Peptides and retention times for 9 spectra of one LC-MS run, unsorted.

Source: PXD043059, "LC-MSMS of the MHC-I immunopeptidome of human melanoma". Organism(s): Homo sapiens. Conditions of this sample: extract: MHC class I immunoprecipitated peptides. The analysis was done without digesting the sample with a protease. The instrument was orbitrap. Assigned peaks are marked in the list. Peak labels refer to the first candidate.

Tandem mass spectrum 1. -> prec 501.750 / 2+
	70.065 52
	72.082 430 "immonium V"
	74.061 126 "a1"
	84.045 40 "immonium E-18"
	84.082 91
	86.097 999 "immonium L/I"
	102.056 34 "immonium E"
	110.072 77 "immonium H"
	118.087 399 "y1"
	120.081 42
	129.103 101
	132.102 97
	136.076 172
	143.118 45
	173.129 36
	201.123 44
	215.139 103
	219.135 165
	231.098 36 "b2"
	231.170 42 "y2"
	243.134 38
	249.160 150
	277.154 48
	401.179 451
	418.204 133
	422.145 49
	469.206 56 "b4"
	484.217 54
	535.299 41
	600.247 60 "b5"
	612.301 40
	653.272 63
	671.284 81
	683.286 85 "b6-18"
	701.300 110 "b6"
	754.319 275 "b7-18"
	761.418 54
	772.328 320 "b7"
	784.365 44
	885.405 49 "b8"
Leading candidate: TETHMTAIV (confidence 0.99)
Recorded at 51.7 min

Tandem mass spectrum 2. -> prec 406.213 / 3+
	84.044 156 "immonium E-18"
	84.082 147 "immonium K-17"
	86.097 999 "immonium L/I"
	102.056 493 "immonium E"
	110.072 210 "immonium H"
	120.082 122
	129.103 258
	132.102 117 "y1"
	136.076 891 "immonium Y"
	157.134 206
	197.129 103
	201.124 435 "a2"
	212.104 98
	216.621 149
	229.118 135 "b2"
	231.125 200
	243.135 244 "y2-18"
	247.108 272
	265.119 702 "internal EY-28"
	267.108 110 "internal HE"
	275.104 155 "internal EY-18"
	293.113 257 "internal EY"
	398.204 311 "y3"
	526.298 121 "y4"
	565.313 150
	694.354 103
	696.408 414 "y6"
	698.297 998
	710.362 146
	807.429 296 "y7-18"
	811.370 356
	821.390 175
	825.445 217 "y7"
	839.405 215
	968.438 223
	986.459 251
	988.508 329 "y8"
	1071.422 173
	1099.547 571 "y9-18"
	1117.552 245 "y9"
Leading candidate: VEYEGLKHEI (confidence 0.99)
Recorded at 47.5 min

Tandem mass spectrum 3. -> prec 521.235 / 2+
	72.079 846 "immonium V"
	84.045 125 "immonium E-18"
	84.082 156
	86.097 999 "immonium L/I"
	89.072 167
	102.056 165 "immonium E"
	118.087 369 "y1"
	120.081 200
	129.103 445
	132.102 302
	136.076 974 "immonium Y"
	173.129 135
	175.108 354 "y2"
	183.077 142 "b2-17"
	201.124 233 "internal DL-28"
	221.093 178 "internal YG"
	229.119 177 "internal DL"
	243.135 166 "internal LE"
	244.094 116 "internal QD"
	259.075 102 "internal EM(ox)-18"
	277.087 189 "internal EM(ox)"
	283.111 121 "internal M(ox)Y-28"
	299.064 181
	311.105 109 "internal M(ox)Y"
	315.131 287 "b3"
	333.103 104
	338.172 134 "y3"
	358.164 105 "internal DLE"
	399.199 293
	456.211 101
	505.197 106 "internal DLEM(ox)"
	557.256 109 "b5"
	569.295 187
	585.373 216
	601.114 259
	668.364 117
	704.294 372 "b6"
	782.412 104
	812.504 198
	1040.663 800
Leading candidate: AQDLEM(ox)YGV (confidence 0.99)
Recorded at 60.6 min

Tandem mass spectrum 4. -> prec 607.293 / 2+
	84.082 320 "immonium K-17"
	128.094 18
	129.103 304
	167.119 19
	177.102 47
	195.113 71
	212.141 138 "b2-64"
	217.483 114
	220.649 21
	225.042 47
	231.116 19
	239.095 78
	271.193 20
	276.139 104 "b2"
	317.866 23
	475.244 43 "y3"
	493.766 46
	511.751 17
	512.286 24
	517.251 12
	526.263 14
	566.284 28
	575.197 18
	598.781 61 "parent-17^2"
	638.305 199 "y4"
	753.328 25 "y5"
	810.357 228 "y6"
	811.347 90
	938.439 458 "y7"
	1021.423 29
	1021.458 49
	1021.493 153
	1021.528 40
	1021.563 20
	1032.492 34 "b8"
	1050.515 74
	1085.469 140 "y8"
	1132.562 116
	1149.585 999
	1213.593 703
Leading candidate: KM(ox)KGDYHRY (confidence 0.99)
Recorded at 11.6 min

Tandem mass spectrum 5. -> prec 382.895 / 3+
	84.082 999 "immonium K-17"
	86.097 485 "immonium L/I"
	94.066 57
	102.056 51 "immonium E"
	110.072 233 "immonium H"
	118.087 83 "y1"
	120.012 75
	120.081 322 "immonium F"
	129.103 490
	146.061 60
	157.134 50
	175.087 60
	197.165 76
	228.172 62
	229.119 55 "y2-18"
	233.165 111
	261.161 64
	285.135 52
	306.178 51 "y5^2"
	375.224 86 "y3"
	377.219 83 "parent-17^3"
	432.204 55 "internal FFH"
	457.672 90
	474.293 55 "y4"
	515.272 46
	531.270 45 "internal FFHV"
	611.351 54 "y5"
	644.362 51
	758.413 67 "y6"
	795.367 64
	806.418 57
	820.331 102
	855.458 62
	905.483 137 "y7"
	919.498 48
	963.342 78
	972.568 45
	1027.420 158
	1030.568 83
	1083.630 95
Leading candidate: KLFFHVKEV (confidence 0.99)
Recorded at 51.6 min

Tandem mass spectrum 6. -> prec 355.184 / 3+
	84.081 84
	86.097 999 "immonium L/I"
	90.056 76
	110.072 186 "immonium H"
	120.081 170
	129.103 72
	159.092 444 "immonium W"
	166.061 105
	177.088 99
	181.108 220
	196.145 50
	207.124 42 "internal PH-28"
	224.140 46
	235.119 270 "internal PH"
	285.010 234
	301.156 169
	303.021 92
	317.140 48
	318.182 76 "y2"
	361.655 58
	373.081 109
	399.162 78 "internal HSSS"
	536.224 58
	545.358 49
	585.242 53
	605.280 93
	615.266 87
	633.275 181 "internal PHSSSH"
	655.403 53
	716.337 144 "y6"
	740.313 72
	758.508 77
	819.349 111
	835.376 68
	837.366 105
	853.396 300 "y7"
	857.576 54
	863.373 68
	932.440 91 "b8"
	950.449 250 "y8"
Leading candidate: LPHSSSHWL (confidence 0.99)
Recorded at 49.2 min

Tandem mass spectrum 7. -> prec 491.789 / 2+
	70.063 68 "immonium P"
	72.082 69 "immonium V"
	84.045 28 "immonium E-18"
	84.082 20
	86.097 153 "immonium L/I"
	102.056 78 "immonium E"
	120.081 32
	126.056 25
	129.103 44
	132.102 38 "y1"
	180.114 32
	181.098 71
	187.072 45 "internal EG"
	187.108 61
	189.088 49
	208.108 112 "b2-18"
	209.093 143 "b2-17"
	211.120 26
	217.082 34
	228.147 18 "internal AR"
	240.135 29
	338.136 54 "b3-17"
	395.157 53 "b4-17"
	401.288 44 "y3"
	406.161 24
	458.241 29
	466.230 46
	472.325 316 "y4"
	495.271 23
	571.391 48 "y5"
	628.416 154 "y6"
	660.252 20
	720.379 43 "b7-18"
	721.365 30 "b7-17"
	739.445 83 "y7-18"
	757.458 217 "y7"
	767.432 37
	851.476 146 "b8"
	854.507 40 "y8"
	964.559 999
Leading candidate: QPEGVARIL (confidence 0.99)
Recorded at 59.7 min

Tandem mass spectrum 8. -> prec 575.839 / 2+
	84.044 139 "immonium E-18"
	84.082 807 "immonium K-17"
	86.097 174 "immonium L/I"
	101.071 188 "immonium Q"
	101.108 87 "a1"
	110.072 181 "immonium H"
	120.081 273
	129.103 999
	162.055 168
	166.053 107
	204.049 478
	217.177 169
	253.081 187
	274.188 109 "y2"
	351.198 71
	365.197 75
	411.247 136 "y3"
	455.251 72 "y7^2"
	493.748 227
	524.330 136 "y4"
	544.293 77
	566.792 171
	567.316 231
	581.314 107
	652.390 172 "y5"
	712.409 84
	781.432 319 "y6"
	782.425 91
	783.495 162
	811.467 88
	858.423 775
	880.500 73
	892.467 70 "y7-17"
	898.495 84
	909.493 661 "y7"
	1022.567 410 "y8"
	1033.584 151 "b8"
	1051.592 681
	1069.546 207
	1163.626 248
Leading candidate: KLQEQIHRV (confidence 0.99)
Recorded at 26.3 min

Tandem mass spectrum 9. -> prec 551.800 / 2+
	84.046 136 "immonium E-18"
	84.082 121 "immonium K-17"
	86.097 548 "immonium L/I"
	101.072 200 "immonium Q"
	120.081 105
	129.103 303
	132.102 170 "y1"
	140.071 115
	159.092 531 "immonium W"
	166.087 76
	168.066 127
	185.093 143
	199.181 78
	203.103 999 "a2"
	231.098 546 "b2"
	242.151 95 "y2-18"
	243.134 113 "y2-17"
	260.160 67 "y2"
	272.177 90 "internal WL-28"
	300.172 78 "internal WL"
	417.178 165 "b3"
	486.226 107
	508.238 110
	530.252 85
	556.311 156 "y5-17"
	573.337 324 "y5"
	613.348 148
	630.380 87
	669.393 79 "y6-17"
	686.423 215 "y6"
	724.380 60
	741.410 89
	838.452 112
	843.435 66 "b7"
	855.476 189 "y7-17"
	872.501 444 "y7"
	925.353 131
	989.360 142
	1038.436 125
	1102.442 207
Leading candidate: TEWLKGQQI (confidence 0.99)
Recorded at 58.1 min